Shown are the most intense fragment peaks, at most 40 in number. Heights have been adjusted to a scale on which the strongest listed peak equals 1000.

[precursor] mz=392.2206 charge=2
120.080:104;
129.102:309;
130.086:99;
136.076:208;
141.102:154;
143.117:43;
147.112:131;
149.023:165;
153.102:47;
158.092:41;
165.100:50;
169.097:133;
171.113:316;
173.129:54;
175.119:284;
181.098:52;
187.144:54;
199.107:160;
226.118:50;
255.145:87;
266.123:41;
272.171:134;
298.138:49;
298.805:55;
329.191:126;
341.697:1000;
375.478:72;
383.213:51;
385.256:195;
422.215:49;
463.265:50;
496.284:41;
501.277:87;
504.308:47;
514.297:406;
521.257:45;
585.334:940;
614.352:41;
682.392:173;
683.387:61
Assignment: TPAEIPR
Probability: 99%
Modified residues: none
Elemental formula: C34H58N10O11
Monoisotopic mass: 782.4287 Da
Precursor error: -2.6 ppm
Peptide ends: one end was not made by the enzyme
Residues whose order the peaks leave open: none
Peak labels:
120.080:104 [unassigned];
129.102:309 [unassigned];
130.086:99 [unassigned];
136.076:208 [unassigned];
141.102:154 [int(PA-CO)];
143.117:43 [unassigned];
147.112:131 [unassigned];
149.023:165 [unassigned];
153.102:47 [unassigned];
158.092:41 [y1-NH3];
165.100:50 [unassigned];
169.097:133 [int(PA)];
171.113:316 [a2];
173.129:54 [unassigned];
175.119:284 [y1];
181.098:52 [b2-H2O];
187.144:54 [unassigned];
199.107:160 [b2];
226.118:50 [unassigned];
255.145:87 [y2-NH3];
266.123:41 [unassigned];
272.171:134 [y2];
298.138:49 [int(PAE)];
298.805:55 [unassigned];
329.191:126 [unassigned];
341.697:1000 [y6++];
375.478:72 [unassigned];
383.213:51 [precursor-H2O++];
385.256:195 [y3];
422.215:49 [unassigned];
463.265:50 [unassigned];
496.284:41 [y4-H2O];
501.277:87 [unassigned];
504.308:47 [unassigned];
514.297:406 [y4];
521.257:45 [unassigned];
585.334:940 [y5];
614.352:41 [unassigned];
682.392:173 [y6];
683.387:61 [unassigned]

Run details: Biological source: Homo sapiens. The proteins were cleaved with trypsin. The instrument was Orbitrap Fusion Lumos, and the fragmentation method was HCD.